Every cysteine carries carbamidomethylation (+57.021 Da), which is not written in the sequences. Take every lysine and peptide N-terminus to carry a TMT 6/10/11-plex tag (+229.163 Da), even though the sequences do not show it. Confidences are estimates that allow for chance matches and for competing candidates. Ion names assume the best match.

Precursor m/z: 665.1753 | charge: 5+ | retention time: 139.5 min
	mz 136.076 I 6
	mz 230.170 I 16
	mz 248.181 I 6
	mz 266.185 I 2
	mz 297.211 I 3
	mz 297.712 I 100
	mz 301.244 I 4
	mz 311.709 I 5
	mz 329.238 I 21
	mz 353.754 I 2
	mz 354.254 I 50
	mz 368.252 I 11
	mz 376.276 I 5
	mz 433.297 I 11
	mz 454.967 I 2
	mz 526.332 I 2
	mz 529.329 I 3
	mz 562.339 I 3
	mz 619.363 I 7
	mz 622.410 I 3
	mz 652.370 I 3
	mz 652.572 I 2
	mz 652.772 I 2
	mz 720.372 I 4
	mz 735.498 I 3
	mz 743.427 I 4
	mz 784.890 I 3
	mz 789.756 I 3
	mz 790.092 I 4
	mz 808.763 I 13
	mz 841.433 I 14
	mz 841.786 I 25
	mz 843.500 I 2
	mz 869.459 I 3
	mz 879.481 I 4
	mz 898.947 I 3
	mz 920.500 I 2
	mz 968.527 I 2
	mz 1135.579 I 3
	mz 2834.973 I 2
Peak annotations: y1 (376.276), y2 (433.297), y3 (562.339), y4 (619.363), y6 (869.459), y7 (968.527), y11++ (720.372), y12++ (784.890), y13++ (841.433), y14++ (898.947), y17+++ (789.756), y18+++ (808.763), y19+++ (841.786), y20+++ (879.481), b1 (329.238), b4-CH4SO (622.410), b5-CH4SO (735.498), a1 (301.244), parent-CH4SO^5 (652.370), internal-GNK (529.329), Y immonium (136.076), tag ion (230.170), parent-CH4SO^5 iso1 (652.572), parent-CH4SO^5 iso2 (652.772), y17+++ iso1 (790.092)
Top candidate: VPM[Oxidation]ILVGNKVDLEGEREVSYGEGK
Match confidence: 0.99
Modified residues: oxidation on M3
Formula: C138[13C]12H248N33[15N]3O45S
Error: +4.3 ppm
Explained intensity: 46%
Backbone bonds with an ion: 15 of 23
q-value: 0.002
Protein's organism: Homo sapiens
Measured neutral mass: 3320.840 Da

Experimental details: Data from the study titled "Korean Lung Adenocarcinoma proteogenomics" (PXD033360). This one is from Homo sapiens. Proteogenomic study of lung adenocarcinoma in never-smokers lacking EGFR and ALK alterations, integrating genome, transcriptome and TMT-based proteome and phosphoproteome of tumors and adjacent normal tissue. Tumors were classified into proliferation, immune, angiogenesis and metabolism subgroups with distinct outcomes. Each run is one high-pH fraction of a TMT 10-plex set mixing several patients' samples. Experimental condition: material: lung tissue; clinical group: never-smoker lung adenocarcinoma without EGFR or ALK alteration; extract: tryptic peptides, high-pH reversed-phase fraction, global proteome; fraction: 15. Digestion of the proteins employed trypsin. Recorded with HCD fragmentation (instrument: Q Exactive).